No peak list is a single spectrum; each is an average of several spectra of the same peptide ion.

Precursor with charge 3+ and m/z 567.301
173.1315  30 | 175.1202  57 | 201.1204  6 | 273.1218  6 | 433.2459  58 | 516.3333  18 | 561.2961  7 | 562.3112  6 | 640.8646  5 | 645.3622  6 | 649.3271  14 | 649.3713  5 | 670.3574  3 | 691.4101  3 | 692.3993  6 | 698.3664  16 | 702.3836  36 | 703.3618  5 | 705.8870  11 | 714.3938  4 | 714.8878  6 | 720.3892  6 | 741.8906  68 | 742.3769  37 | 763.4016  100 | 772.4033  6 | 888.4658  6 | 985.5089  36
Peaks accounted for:
m/z 175.1202: y1 +R
m/z 516.3333: y4 +LLD
m/z 645.3622: y5 +E
m/z 702.3836: y6 +G
m/z 888.4658: y7 +W
m/z 985.5089: y8 +P
m/z 649.3713: y10^2+ +RR
m/z 201.1204: b2 +SL
m/z 649.3271: b11^2+
m/z 705.8870: b12^2+ +L
m/z 763.4016: b13^2+ +D
m/z 273.1218: y2-NH3
m/z 562.3112: y9-H2O^2+
m/z 640.8646: y10-NH3^2+
m/z 741.8906: y12-NH3^2+
m/z 698.3664: b6-NH3
m/z 173.1315: a2
m/z 561.2961: prec-H2O^3+
Candidate peptides:
1) SLSDRRPWGELLDR | 99%
Formula: C73H118N24O23; Calculated monoisotopic mass: 1698.8802 Da; Backbone bonds with an ion: 10 of 13; Order not fixed by the main ion series: S1-L2, S3-D4

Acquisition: The specimen is from Zea mays. Spectra were acquired by CID fragmentation.